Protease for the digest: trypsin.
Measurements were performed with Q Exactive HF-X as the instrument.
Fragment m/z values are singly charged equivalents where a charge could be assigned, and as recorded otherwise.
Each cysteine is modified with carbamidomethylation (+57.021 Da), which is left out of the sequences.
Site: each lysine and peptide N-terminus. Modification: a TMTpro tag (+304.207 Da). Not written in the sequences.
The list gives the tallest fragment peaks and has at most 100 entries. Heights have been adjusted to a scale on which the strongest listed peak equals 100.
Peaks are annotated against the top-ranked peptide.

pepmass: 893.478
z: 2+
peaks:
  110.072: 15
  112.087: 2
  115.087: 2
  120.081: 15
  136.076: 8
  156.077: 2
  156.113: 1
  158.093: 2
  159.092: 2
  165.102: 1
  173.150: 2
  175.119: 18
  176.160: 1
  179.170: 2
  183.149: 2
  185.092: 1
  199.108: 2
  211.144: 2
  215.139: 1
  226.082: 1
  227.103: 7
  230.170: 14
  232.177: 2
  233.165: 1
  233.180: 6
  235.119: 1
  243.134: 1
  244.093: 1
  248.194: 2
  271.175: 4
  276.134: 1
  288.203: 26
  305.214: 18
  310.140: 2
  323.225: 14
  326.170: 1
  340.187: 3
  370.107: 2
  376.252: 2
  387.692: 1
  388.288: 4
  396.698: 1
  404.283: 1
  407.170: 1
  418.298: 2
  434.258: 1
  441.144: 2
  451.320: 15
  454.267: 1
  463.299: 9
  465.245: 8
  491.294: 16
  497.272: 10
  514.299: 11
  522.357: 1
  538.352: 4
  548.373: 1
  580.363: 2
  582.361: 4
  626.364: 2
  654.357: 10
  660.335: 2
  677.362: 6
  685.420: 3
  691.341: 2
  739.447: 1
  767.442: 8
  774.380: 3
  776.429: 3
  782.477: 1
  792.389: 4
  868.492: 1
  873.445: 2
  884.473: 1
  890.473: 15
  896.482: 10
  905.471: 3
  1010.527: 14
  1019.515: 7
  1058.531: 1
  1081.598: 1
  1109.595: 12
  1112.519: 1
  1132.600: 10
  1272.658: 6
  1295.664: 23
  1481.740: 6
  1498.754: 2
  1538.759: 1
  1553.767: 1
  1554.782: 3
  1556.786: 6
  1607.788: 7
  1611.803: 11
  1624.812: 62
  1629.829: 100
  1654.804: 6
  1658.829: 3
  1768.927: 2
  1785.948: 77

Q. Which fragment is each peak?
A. parent at 1785.948 | y2 at 288.203 | y10 at 1295.664 | y1 at 175.119 | whole tag at 305.214 | b1 at 491.294 | y7 at 890.473 | b5 at 1010.527 | b6 at 1109.595 | y4 at 514.299 | y9 at 1132.600 | b4 at 896.482 | b2 at 654.357 | y4-NH3 at 497.272 | a1 at 463.299 | imm(Y) at 136.076 | b3 at 767.442 | y8 at 1019.515 | b9-NH3 at 1481.740 | y5 at 677.362 | b7 at 1272.658 | y2-NH3 at 271.175 | y6 at 776.429 | int. PEL at 340.187 | y1-NH3 at 158.093 | a2 at 626.364 | y7-NH3 at 873.445 | imm(W) at 159.092 | y5-NH3 at 660.335 | imm(R-NH3) at 112.087 | b9 at 1498.754 | a6 at 1081.598 | parent-H2O++ at 884.473 | a4 at 868.492 | a3 at 739.447

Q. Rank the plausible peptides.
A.
1) WYLENVYPELR (prob. 0.99)

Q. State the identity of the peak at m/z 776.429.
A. The peak at m/z 776.429 comes from y6, that is, the last 6 residues (VYPELR), charge 1+.